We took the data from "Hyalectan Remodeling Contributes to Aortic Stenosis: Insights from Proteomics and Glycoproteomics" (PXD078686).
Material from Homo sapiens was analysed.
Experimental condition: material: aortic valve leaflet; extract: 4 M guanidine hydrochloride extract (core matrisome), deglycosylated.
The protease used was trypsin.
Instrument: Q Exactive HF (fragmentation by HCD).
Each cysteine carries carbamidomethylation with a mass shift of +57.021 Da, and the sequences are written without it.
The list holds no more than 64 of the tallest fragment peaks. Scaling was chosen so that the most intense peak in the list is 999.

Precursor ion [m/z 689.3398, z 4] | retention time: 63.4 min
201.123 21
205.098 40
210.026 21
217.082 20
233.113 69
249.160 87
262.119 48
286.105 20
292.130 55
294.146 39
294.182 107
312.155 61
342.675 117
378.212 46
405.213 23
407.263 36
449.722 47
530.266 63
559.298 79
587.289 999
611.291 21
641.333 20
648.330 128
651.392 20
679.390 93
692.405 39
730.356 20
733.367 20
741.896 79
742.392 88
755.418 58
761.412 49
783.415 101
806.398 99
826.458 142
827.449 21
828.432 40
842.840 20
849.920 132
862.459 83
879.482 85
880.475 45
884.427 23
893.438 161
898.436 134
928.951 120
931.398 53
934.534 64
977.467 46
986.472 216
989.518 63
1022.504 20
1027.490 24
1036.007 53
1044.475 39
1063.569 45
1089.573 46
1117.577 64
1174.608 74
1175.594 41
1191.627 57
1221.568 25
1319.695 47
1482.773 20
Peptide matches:
- RQTSGGPVDASSEYQQELERELFK [99%]
Mods: none | Formula: C117H184N34O43 | Backbone bonds with an ion: 16 of 23 | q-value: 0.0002 | Residues whose order the peaks leave open: R1-G5, L18-E19, R20-E21, F23-K24
Fragment annotation:
- 294.18: y2
- 407.26: y3
- 692.41: y5
- 934.53: y7
- 1063.57: y8
- 1191.63: y9
- 1319.70: y10
- 1482.77: y11
- 741.90: y11 2+
- 806.40: y12 2+
- 849.92: y13 2+
- 893.44: y14 2+
- 928.95: y15 2+
- 986.47: y16 2+
- 1036.01: y17 2+
- 530.27: b5
- 587.29: b6
- 294.15: b6 2+
- 342.68: b7 2+
- 783.42: b8
- 898.44: b9
- 449.72: b9 2+
- 1174.61: y9-NH3
- 733.37: y11-NH3 2+
- 884.43: y14-H2O 2+
- 977.47: y16-H2O 2+
- 1027.49: y17-NH3 2+
- 559.30: a6
- 755.42: a8
- 217.08: int(SE)
- 292.13: int(YQ)
- 312.16: int(PVD)
- 742.39: y11 2+ isotope